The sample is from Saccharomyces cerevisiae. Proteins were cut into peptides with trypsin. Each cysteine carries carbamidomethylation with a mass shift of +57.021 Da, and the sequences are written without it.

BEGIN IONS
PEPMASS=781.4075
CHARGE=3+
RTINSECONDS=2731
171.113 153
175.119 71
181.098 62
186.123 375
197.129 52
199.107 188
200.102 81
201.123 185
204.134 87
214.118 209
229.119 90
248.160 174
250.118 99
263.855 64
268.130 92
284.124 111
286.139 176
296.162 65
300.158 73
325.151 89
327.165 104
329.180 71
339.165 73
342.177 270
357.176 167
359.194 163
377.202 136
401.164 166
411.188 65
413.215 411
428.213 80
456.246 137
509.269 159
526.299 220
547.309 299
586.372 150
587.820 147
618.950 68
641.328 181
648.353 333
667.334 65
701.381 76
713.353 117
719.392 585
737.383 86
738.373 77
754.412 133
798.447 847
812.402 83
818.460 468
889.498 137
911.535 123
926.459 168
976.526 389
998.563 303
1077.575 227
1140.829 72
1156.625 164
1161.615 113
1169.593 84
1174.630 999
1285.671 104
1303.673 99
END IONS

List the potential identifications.
1. NVQAIDLGDIEPTSAVATGIETK (0.99)

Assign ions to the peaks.
int. LG at 171.113 | int. PT-H2O at 181.098 | a2 at 186.123 | int. PT at 199.107 | int. QA at 200.102 | int. ID-CO at 201.123 | b2 at 214.118 | int. ID at 229.119 | y2 at 248.160 | int. DLG at 286.139 | b3-NH3 at 325.151 | int. SAVA at 329.180 | b3 at 342.177 | int. PTSA at 357.176 | y3-H2O at 359.194 | y3 at 377.202 | int. DLGD at 401.164 | b4 at 413.215 | int. QAID at 428.213 | int. PTSAV at 456.246 | b5-NH3 at 509.269 | b5 at 526.299 | y5 at 547.309 | y12++ at 587.820 | b6 at 641.328 | y6 at 648.353 | y7-H2O at 701.381 | y7 at 719.392 | b7-NH3 at 737.383 | b7 at 754.412 | y8 at 818.460 | y9 at 889.498 | b9 at 926.459 | y10 at 976.526 | y11 at 1077.575 | y12-H2O at 1156.625 | y12 at 1174.630 | y13-H2O at 1285.671 | y13 at 1303.673

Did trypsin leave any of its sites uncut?
No missed sites.

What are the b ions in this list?
b2, b3, b4, b5, b6, b7 and b9.

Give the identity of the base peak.
Ion: y12. m/z: 1174.630. Corresponds to the last 12 residues (PTSAVATGIETK), charge 1+.

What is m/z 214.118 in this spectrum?
The signal at m/z 214.118 corresponds to b2, namely the first 2 residues (NV), charge 1+.